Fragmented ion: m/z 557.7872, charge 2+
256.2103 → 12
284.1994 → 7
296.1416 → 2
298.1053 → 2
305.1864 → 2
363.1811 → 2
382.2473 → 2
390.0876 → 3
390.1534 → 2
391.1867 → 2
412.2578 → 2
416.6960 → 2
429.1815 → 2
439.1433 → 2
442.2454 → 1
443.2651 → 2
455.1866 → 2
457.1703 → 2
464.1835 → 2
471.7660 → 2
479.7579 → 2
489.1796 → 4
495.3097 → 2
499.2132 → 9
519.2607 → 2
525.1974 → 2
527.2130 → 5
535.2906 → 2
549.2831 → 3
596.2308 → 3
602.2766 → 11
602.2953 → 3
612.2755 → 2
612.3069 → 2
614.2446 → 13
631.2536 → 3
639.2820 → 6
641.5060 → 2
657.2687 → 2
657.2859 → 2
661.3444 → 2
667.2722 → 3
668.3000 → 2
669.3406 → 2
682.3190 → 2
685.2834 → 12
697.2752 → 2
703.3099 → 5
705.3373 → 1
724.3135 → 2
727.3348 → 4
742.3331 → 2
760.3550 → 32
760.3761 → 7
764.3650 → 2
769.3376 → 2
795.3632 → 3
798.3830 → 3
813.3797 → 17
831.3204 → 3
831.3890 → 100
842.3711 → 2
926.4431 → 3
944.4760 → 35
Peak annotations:
831.3890: y8+
944.4760: y9+
760.3550: y7+
813.3797: y8-H2O+
602.2766: y5+
284.1994: b2+
703.3099: y6+
926.4431: y9-H2O+
549.2831: precursor-NH3++
742.3331: y7-H2O+
305.1864: y3+
412.2578: b4+
442.2454: y4+
Putative IDs:
  (+57.02)-ILAGTC(+57.02)HSAK: very likely
Molecular formula: C46H79N15O15S; Theoretical neutral mass: 1113.5601 Da; Error: -0.2 ppm; Precursor neutral mass: 1113.560 Da

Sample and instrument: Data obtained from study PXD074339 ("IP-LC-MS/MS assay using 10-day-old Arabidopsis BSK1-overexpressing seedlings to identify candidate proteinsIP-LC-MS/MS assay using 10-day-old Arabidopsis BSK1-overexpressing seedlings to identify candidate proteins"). In terms of species, the sample is from Arabidopsis thaliana. Conditions of this sample: material: seedlings; time: 10 days; extract: anti-GFP immunoprecipitation. Enzymatic digestion was performed using trypsin. For these measurements the instrument was timsTOF Pro and fragmentation was done by CID.